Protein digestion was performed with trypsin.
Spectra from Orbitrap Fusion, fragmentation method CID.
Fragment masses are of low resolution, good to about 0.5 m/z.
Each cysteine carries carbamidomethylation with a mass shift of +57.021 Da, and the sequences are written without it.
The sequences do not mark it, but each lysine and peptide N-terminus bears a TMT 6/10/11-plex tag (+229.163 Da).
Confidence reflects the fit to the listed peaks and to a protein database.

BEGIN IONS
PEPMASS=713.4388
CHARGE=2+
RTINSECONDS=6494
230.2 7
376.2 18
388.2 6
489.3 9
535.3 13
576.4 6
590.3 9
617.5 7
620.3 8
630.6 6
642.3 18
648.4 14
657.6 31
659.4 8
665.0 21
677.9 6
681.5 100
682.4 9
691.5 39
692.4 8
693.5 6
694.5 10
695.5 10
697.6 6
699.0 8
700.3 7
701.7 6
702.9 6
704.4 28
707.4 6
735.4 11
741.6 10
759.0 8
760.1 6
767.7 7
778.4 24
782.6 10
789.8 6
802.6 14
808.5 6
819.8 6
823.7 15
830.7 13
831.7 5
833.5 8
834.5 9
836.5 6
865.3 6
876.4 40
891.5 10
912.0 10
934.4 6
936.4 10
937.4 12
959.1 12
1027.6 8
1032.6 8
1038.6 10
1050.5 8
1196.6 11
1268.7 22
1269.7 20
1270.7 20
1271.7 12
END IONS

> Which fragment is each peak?
y1: 376.2
y2: 489.3
y3: 590.3
y4: 691.5
y5: 778.4
y6: 891.5
y7: 1038.6
b2: 388.2
b3: 535.3
b4: 648.4
b5: 735.4
b6: 836.5
b7: 937.4
b8: 1050.5
b8-H2O: 1032.6
a4: 620.3
a5: 707.4
a6: 808.5
precursor-H2O²⁺: 704.4
y4 isotope: 692.4

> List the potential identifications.
1) GTFLSTTLK	high, 99%